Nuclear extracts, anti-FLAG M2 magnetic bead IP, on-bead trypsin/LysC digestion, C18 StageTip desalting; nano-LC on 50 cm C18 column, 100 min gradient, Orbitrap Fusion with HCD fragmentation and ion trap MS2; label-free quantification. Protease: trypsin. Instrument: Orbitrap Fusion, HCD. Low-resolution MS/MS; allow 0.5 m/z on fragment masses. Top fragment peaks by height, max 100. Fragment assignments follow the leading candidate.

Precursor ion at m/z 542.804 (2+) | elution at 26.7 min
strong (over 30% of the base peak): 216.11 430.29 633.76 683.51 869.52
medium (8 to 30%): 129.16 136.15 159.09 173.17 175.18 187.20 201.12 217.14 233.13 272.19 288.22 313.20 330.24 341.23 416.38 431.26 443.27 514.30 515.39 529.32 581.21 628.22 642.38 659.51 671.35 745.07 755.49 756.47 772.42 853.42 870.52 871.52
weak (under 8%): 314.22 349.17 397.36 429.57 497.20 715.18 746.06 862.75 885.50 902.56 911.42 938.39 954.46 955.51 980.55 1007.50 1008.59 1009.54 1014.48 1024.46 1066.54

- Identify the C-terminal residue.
  It is lysine (K).

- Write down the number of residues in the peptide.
  Peptide length = 10 residues.

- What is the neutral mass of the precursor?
  1083.593 Da, found by subtracting 1.00728 from the m/z and multiplying the difference by 2.

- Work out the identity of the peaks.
  - y4, 430.29
- y5, 529.32
- y6, 642.38
- y7, 755.49
- y8, 869.52
- b2, 216.11
- b3, 330.24
- b4, 443.27
- b9, 938.39
- y1-H2O, 129.16
- y9-NH3, 980.55
- b3-NH3, 313.20
- y4 iso1, 431.26
- y7 iso1, 756.47
- y8 iso1, 870.52

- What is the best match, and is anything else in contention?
  SQNLLVPGEK (prob. 99%)

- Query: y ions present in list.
  y4, y5, y6, y7 and y8.

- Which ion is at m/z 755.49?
  At m/z 755.49 the ion is y7, which denotes the last 7 residues (LLVPGEK), charge 1+.

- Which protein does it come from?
  Ubiquitin carboxyl-terminal hydrolase 53 (Usp53, P15975), residues 535 to 544.